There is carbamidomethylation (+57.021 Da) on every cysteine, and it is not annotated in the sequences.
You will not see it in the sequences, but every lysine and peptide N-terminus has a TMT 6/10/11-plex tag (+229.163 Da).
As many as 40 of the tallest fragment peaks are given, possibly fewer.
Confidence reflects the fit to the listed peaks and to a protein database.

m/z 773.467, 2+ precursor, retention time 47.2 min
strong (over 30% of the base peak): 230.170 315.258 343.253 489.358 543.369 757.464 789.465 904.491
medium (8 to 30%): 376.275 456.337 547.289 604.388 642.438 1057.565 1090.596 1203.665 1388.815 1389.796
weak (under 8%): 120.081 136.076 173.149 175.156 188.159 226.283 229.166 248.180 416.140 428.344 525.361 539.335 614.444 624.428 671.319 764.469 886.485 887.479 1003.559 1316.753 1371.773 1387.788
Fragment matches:
376.275 → y1
489.358 → y2
604.388 → y3
789.465 → y5
904.491 → y6
1003.559 → y7
1090.596 → y8
1203.665 → y9
343.253 → b1
456.337 → b2
543.369 → b3
642.438 → b4
757.464 → b5
1057.565 → b8
886.485 → y6-H2O
525.361 → b3-H2O
624.428 → b4-H2O
315.258 → a1
428.344 → a2
614.444 → a4
416.140 → int. N[Deamidated]GQD
230.170 → whole tag
Sequence: ILSVN[Deamidated]GQDLK
Certainty: very high, 99%
Calculated mass: 1544.9180 Da | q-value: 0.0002 | Protein's organism: Homo sapiens | Residues the ladder does not order: G6-Q7

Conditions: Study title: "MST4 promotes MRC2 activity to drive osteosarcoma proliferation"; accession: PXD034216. organism=Homo sapiens. Sample details: strain: SaOS-2; material: osteosarcoma cells; tmt mix: MST4 overexpression and empty vector control, three replicates each. Proteins were cut into peptides with trypsin. Acquisition details: instrument Orbitrap Fusion, fragmentation HCD.